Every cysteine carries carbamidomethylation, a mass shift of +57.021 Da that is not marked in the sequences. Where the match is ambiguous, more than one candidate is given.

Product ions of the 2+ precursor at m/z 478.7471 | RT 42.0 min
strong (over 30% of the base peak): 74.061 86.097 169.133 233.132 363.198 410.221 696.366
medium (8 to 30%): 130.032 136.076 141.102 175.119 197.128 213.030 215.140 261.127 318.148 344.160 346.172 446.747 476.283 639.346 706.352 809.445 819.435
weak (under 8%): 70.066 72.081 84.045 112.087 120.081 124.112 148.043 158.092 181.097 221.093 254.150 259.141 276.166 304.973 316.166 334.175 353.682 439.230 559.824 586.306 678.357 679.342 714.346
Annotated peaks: 175.119 -> y1+ +R | 276.166 -> y2+ +T | 363.198 -> y3+ +S | 476.283 -> y4+ +L | 639.346 -> y5+ +Y | 696.366 -> y6+ +G | 809.445 -> y7+ +L | 261.127 -> b2+ +M[+15.9949]L | 318.148 -> b3+ +G | 158.092 -> y1-NH3+ | 259.141 -> y2-NH3+ | 346.172 -> y3-NH3+ | 678.357 -> y6-H2O+ | 679.342 -> y6-NH3+ | 197.128 -> b2-CH4SO+ | 254.150 -> b3-CH4SO+ | 233.132 -> a2+ | 446.747 -> precursor-CH4SO++ | 221.093 -> int(GY) | 334.175 -> int(LGY) | 74.061 -> immonium T | 86.097 -> immonium L/I | 112.087 -> immonium R-NH3 | 136.076 -> immonium Y
Ranked matches:
* M[+15.9949]LGYLSTR: 99%
Modifications: oxidation on M1; Molecular formula: C41H69N11O13S; Backbone bonds with an ion: 7 of 7; Protein: NTR domain-containing protein (DPMN_172131, A0A9D4E2J1); Protein positions: 1133-1140; Taxon: Dreissena polymorpha; Observed mass: 955.480 Da; Specificity: one end was not made by the enzyme; Order not shown by the fragments: none

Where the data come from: The sample under study is from Dreissena polymorpha. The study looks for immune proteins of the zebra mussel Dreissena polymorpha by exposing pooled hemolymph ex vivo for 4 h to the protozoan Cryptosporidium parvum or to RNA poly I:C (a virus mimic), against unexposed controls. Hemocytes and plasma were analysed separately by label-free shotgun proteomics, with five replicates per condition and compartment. Hemolymph centrifuged into hemocytes (Tri-reagent extraction) and plasma (acetone precipitation); short SDS-PAGE migration, single band, trypsin digestion; nanoLC C18 90 min gradient, Q Exactive HF data-dependent Top20, spectral counting. The sample was digested using trypsin. Measured on Q Exactive HF.